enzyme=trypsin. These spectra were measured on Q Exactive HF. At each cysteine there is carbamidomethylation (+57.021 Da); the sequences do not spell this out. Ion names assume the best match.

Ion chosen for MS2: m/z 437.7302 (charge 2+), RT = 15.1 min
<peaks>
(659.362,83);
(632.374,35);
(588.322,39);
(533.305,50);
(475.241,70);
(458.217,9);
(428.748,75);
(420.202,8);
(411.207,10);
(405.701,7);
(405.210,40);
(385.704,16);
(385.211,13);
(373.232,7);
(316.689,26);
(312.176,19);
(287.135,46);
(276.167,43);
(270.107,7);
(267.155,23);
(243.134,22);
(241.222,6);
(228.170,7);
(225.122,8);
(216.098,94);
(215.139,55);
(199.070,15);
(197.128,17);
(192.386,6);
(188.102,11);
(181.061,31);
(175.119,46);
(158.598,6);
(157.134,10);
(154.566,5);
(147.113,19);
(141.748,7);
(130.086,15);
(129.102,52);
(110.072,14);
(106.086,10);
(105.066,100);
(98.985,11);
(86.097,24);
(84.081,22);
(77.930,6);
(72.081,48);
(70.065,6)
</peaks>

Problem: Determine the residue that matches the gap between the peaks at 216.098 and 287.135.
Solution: With a residue mass of 71.037, alanine (A) matches the gap of 71.037.

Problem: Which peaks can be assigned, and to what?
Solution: 216.098 = b2; 659.362 = y5; 475.241 = y3; 175.119 = y1; 287.135 = b3; 588.322 = y4; 86.097 = imm. L/I; 312.176 = y2; 385.704 = y6-NH3 2+; 199.070 = b2-NH3; 110.072 = imm. H; 188.102 = a2; 458.217 = y3-NH3; 270.107 = b3-NH3

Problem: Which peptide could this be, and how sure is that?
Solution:
#1 SQAIYHR (confidence 0.99)

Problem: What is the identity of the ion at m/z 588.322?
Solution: The signal at m/z 588.322 is annotated y4: the last 4 residues (IYHR), charge 1+.

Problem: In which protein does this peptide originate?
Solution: Nucleotidyltransferase-like domain-containing protein (BATR1942_01950, A0ABM5LU24), residues 276 to 282.

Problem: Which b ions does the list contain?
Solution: b2 and b3.

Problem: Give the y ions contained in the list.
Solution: y1, y2, y3, y4 and y5.